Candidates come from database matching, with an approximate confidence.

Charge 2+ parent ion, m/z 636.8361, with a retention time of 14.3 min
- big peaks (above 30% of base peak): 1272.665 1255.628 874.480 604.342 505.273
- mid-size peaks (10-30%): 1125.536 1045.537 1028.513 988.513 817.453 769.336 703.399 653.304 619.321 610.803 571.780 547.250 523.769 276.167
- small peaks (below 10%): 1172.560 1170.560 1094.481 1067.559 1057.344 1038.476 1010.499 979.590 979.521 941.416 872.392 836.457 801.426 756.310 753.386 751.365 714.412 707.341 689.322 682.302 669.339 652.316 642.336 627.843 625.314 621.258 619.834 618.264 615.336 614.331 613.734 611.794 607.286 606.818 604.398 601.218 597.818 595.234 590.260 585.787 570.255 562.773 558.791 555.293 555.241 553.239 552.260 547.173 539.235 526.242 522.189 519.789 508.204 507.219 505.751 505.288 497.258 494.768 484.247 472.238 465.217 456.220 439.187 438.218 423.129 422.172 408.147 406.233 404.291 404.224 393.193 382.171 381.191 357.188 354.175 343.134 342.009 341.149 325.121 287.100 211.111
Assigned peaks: 276.167: y2, 404.224: y3, 505.273: y4, 604.342: y5, 817.453: y7, 874.480: y8, 988.513: y9, 494.768: y9^2, 1045.537: y10, 456.220: b5, 669.339: b7, 1028.513: y10-NH3, 571.780: y11-NH3^2, 211.111: b2-NH3, 381.191: b4-H2O, 382.171: b4-NH3, 552.260: b6-H2O, 553.239: b6-NH3, 751.365: b8-NH3, 1272.665: parent, 343.134: internal-NGNG
Possible sequences:
* INGNGNVVTQTR 99%
Modified residues: none
Theoretical neutral mass: 1271.6582 Da
Mass error: -0.4 ppm
Share of listed intensity explained: 47%
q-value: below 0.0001
From protein: Putative auto-transporter adhesin, head GIN domain (SAMN05444388_115106, A0A1M5V383)
Location: 25-36
Protein's organism: Flavobacterium johnsoniae
Observed mass: 1271.658 Da
Residues the ladder does not order: I1-N2, N6-V7, T11-R12

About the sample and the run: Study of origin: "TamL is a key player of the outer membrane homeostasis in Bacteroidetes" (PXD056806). Material from Flavobacterium johnsoniae was analysed. Recorded for this sample: medium: CYE medium. Digestion was done with trypsin. The experiment used timsTOF Pro as its mass spectrometer.